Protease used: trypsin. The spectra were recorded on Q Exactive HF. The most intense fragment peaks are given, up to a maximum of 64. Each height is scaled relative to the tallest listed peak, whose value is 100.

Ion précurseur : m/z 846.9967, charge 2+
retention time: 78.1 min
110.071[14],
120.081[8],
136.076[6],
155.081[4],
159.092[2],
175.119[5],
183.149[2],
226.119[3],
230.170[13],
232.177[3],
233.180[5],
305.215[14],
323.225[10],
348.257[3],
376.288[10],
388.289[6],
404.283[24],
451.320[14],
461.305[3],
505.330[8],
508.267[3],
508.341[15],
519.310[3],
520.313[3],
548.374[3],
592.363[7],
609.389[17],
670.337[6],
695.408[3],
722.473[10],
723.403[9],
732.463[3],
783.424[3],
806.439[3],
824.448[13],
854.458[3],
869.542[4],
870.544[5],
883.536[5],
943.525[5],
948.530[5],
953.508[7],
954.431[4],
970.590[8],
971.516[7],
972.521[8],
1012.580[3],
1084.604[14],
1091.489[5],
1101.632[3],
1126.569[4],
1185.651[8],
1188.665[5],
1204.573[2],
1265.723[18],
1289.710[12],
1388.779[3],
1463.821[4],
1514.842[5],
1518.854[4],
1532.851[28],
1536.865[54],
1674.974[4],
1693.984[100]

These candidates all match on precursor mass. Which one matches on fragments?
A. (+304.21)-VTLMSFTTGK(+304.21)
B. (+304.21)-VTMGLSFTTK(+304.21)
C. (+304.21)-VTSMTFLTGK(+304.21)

Final answer: C, (+304.21)-VTSMTFLTGK(+304.21). Matched b and y fragment ions: 9 for A, 5 for B and 17 for C.

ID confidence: confident, 99%
Peak identities: b1 = 404.283; y3 = 609.389; y2 = 508.341; whole tag = 305.215; b7 = 1084.604; y1 = 451.320; b5 = 824.448; y9 = 1289.710; y4 = 722.473; a1 = 376.288; b4 = 723.403; b8 = 1185.651; y6 = 970.590; b6 iso1 = 972.521; imm F = 120.081; b2 = 505.330; b3 = 592.363; b6 = 971.516; b6-18 = 953.508; y8 = 1188.665; a6 = 943.525; y5 iso1 = 870.544; y5 = 869.542; b5-18 = 806.439; y7 = 1101.632; a4 = 695.408
Probably co-isolated: (+304.21)-DSYIASQGPLLHTTEDFWR [z=3] - y1 = 175.119; y3 = 508.267; b3 = 670.337; b4 = 783.424; b5 = 854.458; y7 = 954.431; y8 = 1091.489; b8 = 1126.569; y9 = 1204.573